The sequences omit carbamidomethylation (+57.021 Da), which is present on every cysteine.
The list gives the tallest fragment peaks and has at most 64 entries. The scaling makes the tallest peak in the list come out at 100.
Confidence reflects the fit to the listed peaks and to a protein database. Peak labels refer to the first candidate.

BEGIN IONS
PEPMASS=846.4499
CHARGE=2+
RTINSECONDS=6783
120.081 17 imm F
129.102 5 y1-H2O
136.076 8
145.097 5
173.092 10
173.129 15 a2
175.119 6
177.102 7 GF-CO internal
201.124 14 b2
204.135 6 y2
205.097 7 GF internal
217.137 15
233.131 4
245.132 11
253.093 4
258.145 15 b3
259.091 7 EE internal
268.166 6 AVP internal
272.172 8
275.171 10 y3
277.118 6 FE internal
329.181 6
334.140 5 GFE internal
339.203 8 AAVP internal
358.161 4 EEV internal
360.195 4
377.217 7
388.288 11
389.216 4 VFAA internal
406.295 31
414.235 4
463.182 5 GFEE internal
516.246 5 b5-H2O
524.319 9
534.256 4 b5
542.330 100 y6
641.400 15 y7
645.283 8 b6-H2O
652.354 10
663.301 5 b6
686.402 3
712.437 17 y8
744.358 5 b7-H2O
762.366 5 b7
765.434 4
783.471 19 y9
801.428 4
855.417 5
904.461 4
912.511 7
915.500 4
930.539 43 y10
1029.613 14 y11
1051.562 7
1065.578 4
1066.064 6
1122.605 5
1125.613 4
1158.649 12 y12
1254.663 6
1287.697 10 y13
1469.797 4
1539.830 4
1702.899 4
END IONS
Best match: SLGFEEVFAAVPGLAGK (prob. 99%)
Modifications: none
Explained intensity: 64%
Bonds covered: 12 of 16
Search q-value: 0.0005
Measured neutral mass: 1690.885 Da
Order not shown by the fragments: S1-L2, P12-L14, G16-K17

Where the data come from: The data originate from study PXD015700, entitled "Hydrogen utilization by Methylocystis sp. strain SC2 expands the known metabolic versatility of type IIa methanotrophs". The sample was taken from Methylocystis hydrogenophila. The sample: strain: SC2; material: cells. Protein cleavage by trypsin. The peptides were measured on Q Exactive.